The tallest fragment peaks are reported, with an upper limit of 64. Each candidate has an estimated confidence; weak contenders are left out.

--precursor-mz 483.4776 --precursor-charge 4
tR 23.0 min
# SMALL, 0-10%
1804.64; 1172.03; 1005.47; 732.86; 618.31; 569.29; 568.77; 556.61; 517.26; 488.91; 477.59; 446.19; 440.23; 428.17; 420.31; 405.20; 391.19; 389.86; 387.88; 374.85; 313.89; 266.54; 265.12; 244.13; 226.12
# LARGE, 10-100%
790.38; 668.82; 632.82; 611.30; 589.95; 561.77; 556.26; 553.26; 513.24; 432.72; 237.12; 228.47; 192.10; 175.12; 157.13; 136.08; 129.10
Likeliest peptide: YTSDKDVPSERNNYSR, probability 0.99
Elemental formula: C80H123N25O31 | Calculated monoisotopic mass: 1929.8817 Da | Error: -0.2 ppm | Intensity explained: 63% | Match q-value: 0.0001 | Protein match: Pre-mRNA-splicing factor CWC22 homolog (CWC22, Q9HCG8) | Position in protein: 784-799
Ion assignments: 136.08: imm Y; 175.12: y1; 237.12: a2; 244.13: internal DK; 265.12: b2; 374.85: y9 3+; 405.20: y6 2+; 446.19: internal SDKD; 488.91: y12 3+; 513.24: y8 2+; 553.26: y9-NH3 2+; 556.26: y14 3+; 561.77: y9 2+; 589.95: y15 3+; 611.30: y10 2+; 668.82: y11 2+; 732.86: y12 2+; 790.38: y13 2+

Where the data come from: Sample source (organism): Homo sapiens. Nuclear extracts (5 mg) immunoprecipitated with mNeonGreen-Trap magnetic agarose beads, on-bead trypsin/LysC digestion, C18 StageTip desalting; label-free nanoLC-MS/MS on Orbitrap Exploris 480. Conditions of this sample: strain: HEK-293T; material: nuclear extract; extract: mNeonGreen-Trap immunoprecipitation. Cleavage enzyme: trypsin. Which instrument and fragmentation? Orbitrap Exploris 480 and HCD.